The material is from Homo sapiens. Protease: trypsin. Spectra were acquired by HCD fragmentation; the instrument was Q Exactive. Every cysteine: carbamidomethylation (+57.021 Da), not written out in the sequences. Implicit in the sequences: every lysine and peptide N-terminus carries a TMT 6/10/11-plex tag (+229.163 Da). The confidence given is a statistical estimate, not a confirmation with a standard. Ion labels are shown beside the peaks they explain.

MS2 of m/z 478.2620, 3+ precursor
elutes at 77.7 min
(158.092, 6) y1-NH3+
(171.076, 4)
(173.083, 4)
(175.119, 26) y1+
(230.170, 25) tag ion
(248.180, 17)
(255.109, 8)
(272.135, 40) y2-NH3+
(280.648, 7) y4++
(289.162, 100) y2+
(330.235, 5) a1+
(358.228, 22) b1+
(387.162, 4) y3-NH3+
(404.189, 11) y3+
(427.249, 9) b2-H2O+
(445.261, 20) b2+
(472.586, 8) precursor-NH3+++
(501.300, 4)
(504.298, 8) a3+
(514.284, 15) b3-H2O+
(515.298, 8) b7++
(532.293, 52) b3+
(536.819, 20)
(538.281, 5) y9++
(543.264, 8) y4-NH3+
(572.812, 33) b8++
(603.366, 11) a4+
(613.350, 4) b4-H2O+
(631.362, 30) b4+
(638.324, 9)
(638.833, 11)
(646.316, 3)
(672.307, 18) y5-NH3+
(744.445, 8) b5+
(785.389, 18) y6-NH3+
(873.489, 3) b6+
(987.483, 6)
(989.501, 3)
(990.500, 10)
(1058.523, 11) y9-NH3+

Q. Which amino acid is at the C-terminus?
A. Residue: arginine (R).

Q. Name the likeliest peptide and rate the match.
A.
1) QSSVLERDNR - firm, 99%

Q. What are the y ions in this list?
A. y1, y2, y3, y4 and y9.

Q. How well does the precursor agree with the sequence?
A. We calculate m/z 478.2617, so the error is +0.6 ppm.

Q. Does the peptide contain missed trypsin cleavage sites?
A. 1: after R7.